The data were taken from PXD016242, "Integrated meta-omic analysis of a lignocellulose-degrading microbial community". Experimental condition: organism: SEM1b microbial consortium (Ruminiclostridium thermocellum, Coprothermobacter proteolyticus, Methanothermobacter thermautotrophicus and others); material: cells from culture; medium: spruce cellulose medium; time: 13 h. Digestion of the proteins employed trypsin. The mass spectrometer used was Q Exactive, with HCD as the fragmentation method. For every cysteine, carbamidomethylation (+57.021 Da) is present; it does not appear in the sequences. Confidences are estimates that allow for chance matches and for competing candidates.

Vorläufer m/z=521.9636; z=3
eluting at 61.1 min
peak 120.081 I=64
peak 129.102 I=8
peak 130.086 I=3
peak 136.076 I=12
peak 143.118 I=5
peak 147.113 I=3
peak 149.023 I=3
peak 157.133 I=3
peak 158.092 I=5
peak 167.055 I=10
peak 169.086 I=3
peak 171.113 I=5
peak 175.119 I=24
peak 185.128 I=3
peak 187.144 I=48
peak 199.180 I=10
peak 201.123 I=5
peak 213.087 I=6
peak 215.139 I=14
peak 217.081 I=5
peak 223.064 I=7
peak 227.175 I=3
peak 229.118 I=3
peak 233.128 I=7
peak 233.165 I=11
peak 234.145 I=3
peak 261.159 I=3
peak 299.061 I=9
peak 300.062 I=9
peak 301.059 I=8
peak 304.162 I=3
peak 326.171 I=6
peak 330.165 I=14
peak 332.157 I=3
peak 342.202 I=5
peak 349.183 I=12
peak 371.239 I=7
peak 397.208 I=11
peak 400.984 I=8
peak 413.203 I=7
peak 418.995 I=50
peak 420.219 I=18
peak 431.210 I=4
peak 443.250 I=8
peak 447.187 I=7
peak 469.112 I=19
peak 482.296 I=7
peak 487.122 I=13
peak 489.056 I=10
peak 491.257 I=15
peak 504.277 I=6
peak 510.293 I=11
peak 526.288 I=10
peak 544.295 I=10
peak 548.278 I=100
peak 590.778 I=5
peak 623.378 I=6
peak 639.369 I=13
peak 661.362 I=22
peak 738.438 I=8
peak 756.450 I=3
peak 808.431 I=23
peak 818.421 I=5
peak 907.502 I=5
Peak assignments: 175.119 [y1] | 349.183 [y3] | 420.219 [y4] | 491.257 [y5] | 548.278 [y6] | 661.362 [y7] | 808.431 [y8] | 907.502 [y9] | 215.139 [b2] | 431.210 [b4] | 544.295 [b5] | 756.450 [b7] | 158.092 [y1-NH3] | 332.157 [y3-NH3] | 413.203 [b4-H2O] | 526.288 [b5-H2O] | 639.369 [b6-H2O] | 738.438 [b7-H2O] | 187.144 [a2] | 143.118 [int(IG-CO)] | 171.113 [int(IG)] | 199.180 [int(LL-CO)] | 201.123 [int(DL-CO)] | 217.081 [int(TD)] | 227.175 [int(LL)] | 229.118 [int(DL)] | 233.165 [int(FI-CO)] | 261.159 [int(FI)] | 330.165 [int(ITD)] | 342.202 [int(DLL)] | 443.250 [int(ITDL)] | 120.081 [immonium F]
What it could be:
1) TITDLLVFIGAASSR: 0.98
Modified residues: none
Formula: C70H118N18O22
Mass error: +1.4 ppm
Bond coverage: 11 of 14
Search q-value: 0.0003
Protein: Tyrosine--tRNA ligase (tyrS, B5Y9R1)
Protein positions: 339-353
Order not shown by the fragments: T1-I2, T3-D4